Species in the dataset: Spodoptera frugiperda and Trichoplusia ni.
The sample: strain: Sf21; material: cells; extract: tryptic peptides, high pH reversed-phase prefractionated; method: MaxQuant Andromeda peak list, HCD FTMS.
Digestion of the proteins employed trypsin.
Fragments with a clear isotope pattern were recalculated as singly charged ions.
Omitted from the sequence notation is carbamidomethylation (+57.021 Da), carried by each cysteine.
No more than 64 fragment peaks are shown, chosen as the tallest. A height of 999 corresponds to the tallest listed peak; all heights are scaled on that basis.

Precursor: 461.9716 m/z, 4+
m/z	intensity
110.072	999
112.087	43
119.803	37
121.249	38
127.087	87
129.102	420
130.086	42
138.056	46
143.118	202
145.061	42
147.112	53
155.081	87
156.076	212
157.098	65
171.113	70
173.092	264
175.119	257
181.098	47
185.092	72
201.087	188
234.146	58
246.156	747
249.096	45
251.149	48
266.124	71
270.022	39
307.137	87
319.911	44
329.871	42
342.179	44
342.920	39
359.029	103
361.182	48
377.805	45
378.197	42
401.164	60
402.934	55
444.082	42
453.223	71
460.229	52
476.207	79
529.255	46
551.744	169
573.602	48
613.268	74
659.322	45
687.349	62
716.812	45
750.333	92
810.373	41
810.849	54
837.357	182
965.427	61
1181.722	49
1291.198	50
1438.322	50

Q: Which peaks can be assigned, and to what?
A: 175.119 -> y1 +R, 246.156 -> y2 +A, 361.182 -> y3 +D, 181.098 -> y3²⁺, 476.207 -> y4 +D, 613.268 -> y5 +H, 307.137 -> y5²⁺, 750.333 -> y6 +H, 837.357 -> y7 +S, 965.427 -> y8 +Q, 551.744 -> y9²⁺ +H, 810.373 -> y14²⁺, 157.098 -> b3²⁺ +KPS, 529.255 -> b5 +TD, 185.092 -> internal PS, 251.149 -> internal LH, 266.124 -> internal HQ, 401.164 -> internal PSTD, 110.072 -> immonium H, 112.087 -> immonium R-NH3

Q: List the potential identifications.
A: KPSTDTLHQSHHDDAR
Confidence: 0.99

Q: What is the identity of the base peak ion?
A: m/z 110.072 corresponds to immonium H, i.e. the immonium ion of histidine.

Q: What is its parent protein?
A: SFRICE_010123 (SFRICE_010123, A0A2H1VTW2, Spodoptera frugiperda), residues 371 to 386.

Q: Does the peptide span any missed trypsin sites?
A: Missed sites: 0.